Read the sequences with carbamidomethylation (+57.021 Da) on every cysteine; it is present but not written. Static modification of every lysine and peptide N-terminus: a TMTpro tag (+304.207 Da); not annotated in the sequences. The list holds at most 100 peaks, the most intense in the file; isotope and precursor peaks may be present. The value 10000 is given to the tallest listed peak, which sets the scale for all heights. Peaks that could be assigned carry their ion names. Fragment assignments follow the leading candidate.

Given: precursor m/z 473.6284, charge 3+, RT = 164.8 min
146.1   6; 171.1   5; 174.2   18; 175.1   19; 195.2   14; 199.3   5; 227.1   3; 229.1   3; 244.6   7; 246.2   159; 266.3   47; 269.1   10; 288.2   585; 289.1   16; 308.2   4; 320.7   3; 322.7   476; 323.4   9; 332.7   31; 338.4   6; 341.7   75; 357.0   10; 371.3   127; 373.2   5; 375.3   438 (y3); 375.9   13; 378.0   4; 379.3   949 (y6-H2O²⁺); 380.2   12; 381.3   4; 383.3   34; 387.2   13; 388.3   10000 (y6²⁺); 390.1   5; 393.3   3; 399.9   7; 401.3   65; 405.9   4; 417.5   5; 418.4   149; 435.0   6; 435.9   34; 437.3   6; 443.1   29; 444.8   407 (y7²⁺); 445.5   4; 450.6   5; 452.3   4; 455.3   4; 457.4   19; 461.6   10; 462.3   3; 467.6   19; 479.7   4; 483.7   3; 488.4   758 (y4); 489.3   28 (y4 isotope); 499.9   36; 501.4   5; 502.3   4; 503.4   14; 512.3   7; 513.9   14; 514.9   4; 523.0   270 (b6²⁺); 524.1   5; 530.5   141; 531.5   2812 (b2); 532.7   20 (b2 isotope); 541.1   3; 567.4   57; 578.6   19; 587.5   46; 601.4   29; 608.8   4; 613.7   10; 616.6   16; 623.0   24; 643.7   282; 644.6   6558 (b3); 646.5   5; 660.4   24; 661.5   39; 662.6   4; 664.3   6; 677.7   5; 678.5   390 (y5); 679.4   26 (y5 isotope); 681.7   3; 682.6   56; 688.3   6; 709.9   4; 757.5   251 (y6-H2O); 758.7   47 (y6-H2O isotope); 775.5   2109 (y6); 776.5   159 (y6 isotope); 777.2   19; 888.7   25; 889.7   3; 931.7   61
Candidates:
1. LLLPW[Trp->Kynurenin]LEAR [0.90]
Modifications: oxidation to kynurenine on W5
Calculated mass: 1417.8618 Da
Intensity explained: 89%
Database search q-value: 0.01
Species: Homo sapiens
Observed mass: 1417.863 Da
Stretches of unproven order: L1-L2, E7-R9

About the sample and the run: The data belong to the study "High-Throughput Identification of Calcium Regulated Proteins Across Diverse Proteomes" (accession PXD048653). Source organism: Homo sapiens. HEK293T lysate mixed with EGTA, CaCl2, MgCl2 or both, heated 42-62 °C, soluble fraction collected; reduced, alkylated, SP3 cleanup, LysC/trypsin digestion, TMTpro labelling, fractionation; Orbitrap Eclipse LC-MS/MS. The sample: strain: HEK293T; material: cell lysate, soluble fraction after heating; treatment: thermal gradient 42-62 °C (PISA). The proteins had been digested by trypsin. Spectra from Orbitrap Eclipse, fragmentation method CID. Fragment masses are of low resolution, good to about 0.5 m/z.